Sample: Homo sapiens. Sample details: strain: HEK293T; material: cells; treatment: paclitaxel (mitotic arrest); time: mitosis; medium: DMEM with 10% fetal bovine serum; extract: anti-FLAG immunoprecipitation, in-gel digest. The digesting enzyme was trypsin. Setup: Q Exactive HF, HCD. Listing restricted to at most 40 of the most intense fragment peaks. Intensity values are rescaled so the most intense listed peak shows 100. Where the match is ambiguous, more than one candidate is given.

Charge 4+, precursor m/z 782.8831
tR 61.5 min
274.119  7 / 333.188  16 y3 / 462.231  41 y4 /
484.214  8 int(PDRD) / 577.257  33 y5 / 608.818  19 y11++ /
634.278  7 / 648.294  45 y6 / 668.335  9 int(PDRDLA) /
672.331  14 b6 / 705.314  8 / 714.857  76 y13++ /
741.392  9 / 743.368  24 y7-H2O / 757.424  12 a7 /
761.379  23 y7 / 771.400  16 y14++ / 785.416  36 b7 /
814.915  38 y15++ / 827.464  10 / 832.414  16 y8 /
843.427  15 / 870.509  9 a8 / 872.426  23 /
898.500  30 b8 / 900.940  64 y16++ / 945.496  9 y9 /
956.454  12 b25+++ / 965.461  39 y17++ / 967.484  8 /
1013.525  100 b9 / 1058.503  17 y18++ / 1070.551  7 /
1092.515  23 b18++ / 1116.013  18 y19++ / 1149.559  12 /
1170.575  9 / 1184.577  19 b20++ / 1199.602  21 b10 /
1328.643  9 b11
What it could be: {"GELRDTILDWED[+57.0215]SLPDRDLALADEASR": 0.65, "GELRDTILDWE[+57.0215]DSLPDRDLALADEASR": 0.05}
Positional isomers that this scan does not fully resolve.
Neutral mass: 3127.503 Da